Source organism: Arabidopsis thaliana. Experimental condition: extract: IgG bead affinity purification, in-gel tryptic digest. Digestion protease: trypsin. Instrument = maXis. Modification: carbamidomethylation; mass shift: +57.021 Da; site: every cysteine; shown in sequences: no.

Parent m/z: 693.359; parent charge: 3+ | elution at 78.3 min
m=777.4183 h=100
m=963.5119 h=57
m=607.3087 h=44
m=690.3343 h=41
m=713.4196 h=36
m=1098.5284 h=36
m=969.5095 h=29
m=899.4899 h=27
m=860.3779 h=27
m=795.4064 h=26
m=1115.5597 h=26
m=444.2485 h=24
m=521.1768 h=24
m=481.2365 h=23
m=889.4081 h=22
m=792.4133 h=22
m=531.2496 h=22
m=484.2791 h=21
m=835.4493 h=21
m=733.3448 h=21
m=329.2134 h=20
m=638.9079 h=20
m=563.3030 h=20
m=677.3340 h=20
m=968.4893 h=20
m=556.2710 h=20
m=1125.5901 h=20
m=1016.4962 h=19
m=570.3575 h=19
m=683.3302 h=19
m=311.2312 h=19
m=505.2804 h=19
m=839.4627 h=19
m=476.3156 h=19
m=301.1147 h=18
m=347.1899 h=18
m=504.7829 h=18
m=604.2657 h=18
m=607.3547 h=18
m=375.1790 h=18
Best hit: ILGGNGLVDEFWGLVDVM[Oxidation]K
Confidence in the match: 90%
PTMs: oxidation on M18; Chemical formula: C95H148N22O28S; Calculated mass: 2077.0554 Da; Bond coverage: 5 of 18; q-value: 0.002; Neutral mass: 2077.055 Da; Order taken from the database: I1-D9, G13-L14, V15-K19
Assignments: [(607.3087, "y5"), (607.3547, "b7-H2O"), (713.4196, "y7-CH4SO"), (777.4183, "y7"), (839.4627, "b9"), (963.5119, "y8"), (968.4893, "b10"), (1098.5284, "b11-NH3"), (1115.5597, "b11")]